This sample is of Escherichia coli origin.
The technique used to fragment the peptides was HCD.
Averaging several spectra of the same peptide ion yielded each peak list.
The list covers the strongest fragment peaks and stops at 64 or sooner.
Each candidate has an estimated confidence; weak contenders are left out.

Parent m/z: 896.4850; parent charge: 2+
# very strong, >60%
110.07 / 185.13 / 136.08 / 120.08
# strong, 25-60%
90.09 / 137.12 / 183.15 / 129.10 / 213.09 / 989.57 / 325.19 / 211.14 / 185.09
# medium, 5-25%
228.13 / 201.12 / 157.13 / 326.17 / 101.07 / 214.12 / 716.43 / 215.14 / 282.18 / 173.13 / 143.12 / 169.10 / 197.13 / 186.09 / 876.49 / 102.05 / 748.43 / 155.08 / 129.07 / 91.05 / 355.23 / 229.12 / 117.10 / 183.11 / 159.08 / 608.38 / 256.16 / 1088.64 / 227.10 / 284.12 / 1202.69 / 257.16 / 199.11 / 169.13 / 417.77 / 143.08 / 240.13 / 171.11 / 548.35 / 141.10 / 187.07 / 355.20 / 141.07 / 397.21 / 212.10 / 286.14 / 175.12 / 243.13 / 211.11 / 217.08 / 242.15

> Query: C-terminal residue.
R, that is, arginine.

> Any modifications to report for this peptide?
Yes, the following: a heavy SILAC label on R15.

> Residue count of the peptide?
Number of residues: 15.

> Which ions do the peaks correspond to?
- 101.07: immonium Q
- 102.05: immonium E
- 110.07: immonium H
- 136.08: immonium Y
- 185.13: y1
- 325.19: internal PLN
- 326.17: internal DPL
- 548.35: y4
- 748.43: y6
- 876.49: y7
- 989.57: y8
- 1088.64: y9
- 1202.69: y10

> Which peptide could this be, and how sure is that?
YTDPLNVLQAELLHR(+10), probability 99%

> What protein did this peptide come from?
Phosphoenolpyruvate carboxylase (ppc, P00864), residues 835 to 849.